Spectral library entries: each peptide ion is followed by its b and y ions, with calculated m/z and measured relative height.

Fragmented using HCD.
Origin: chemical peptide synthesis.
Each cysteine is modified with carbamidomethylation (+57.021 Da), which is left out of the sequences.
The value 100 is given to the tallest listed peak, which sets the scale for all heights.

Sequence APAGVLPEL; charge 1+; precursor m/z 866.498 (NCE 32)
169.097 18 b2
240.134 7 b3
261.145 4 y2
297.156 30 b4
358.197 77 y3
396.224 100 b5
471.281 31 y4
509.308 63 b6
606.361 2 b7
735.404 4 b8
795.461 2 y8

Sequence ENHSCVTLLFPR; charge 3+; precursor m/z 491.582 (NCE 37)
175.119 29 y1
272.172 43 y2
314.611 2 b5++
381.152 12 b3
414.669 2 b7++
419.240 68 y3
468.184 14 b4
532.324 100 y4
628.214 21 b5
645.408 60 y5
727.283 10 b6
746.456 34 y6
828.331 6 b7
941.415 4 b8

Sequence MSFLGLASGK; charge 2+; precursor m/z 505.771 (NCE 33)
147.113 14 y1
204.134 11 y2
219.080 28 b2
291.166 31 y3
362.203 27 y4
366.148 17 b3
396.734 2 y8++
475.287 10 y5
532.309 100 y6
645.393 53 y7
792.461 52 y8
879.493 63 y9

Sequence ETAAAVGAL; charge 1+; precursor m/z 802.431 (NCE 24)
203.139 2 y2
260.160 3 y3
302.135 3 b3
359.229 17 y4
373.172 10 b4
430.266 16 y5
444.209 68 b5
501.303 7 y6
543.277 100 b6
600.299 37 b7
671.336 78 b8